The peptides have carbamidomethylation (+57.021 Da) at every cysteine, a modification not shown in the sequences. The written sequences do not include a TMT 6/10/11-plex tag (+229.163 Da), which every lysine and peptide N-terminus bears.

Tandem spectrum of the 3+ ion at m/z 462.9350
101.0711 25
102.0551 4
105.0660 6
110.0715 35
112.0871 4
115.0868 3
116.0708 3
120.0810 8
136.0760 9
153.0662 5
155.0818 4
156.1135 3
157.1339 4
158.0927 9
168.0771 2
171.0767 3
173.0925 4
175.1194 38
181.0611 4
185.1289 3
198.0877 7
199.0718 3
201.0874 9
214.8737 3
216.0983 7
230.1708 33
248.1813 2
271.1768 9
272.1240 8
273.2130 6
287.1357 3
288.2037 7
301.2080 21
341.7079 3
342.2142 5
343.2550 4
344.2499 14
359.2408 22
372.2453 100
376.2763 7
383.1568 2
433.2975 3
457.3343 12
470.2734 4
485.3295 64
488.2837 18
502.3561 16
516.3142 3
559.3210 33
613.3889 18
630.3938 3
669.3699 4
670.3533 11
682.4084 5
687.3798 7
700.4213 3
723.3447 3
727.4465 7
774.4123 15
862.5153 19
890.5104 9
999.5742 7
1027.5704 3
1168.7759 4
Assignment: AALQSQAEALR
How sure: 0.99
Modifications: only the fixed ones
Molecular formula: C56[13C]4H104N17[15N]O19
Intensity explained: 74%
Cleavages seen: 10 of 10
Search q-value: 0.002
Source protein: Immunity-related GTPase family Q protein (IRGQ, Q8WZA9)
Position in protein: 166-176
Species: Homo sapiens
Precursor neutral mass: 1385.783 Da
Fragment ions: 175.1194 y(1), 288.2037 y(2), 359.2408 y(3), 488.2837 y(4), 559.3210 y(5), 687.3798 y(6), 774.4123 y(7), 301.2080 b(1), 372.2453 b(2), 485.3295 b(3), 613.3889 b(4), 700.4213 b(5), 158.0927 y(1)-NH3, 271.1768 y(2)-NH3, 342.2142 y(3)-NH3, 470.2734 y(4)-H2O, 669.3699 y(6)-H2O, 670.3533 y(6)-NH3, 682.4084 b(5)-H2O, 273.2130 a(1), 344.2499 a(2), 457.3343 a(3), 157.1339 internal-AL-CO, 173.0925 internal-AE-CO, 185.1289 internal-AL, 198.0877 internal-QS-H2O, 201.0874 internal-AE, 216.0983 internal-QS, 272.1240 internal-AEA, 287.1357 internal-SQA, 101.0711 immonium Q, 102.0551 immonium E, 112.0871 immonium R-NH3, 230.1708 cleaved tag

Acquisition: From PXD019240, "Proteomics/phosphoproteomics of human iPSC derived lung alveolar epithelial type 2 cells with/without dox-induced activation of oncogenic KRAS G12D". Organism(s): Homo sapiens. The sample: strain: iPSC line with NKX2-1 GFP and SFTPC tdTomato reporters; material: iPSC-derived alveolar epithelial type 2 cells; genotype: doxycycline-inducible KRAS G12D in AAVS1; extract: whole proteome; tmt mix: doxycycline vs vehicle. Enzyme: trypsin. Spectrometer: Q Exactive HF-X. Note that fragments of known charge are reported as if singly charged.